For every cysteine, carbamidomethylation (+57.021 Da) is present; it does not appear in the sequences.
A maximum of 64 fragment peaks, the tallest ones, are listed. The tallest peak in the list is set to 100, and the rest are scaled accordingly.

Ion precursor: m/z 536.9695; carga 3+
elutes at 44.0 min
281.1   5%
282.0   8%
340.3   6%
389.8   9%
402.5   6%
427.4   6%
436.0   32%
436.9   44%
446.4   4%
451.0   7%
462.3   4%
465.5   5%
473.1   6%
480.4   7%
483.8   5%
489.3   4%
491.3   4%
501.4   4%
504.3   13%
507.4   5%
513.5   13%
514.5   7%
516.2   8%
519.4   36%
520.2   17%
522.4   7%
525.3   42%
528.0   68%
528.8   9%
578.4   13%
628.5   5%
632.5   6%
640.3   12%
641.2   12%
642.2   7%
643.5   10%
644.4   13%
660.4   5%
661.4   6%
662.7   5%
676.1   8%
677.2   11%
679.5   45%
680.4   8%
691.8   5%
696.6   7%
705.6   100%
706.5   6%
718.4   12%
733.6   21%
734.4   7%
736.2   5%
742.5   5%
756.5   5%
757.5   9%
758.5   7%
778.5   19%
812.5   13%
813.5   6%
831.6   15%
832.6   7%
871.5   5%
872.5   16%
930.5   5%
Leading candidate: AKGYQLGIVTSDTKK (almost certain)
Formula: C71H121N19O23 | Calculated monoisotopic mass: 1607.8883 Da | Bond coverage: 8 of 14 | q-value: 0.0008 | Species: Staphylococcus aureus | Measured neutral mass: 1607.887 Da | Stretches of unproven order: Y4-G7, D12-K15
Ion assignments:
* 705.6 = y13^2
* 679.5 = y6
* 778.5 = y7
* 831.6 = b8
* 578.4 = y5
* 513.5 = y14^3
* 644.4 = b6-NH3
* 718.4 = b7
* 677.2 = y12^2
* 643.5 = b6-H2O
* 389.8 = y7^2
* 680.4 = y6 isotope
* 832.6 = b8 isotope
* 340.3 = y6^2
* 446.4 = y8^2
* 491.3 = y4

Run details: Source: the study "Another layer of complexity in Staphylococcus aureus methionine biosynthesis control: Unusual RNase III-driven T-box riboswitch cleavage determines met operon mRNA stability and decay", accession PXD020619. In terms of species, the sample is from Staphylococcus aureus subsp. aureus str. Newman. Glass-bead lysis, TCEP reduction, iodoacetamide alkylation, tryptic in-solution digest, C18 ZipTip desalting; nanoLC (20 cm C18, 180 min acetonitrile gradient) on Orbitrap Elite/Velos Pro, full scan at 60,000 resolution, top-20 CID MS/MS in ion trap. Enzyme: trypsin. The technique used to fragment the peptides was CID. Fragments were measured at unit resolution, so match them within 0.5 m/z.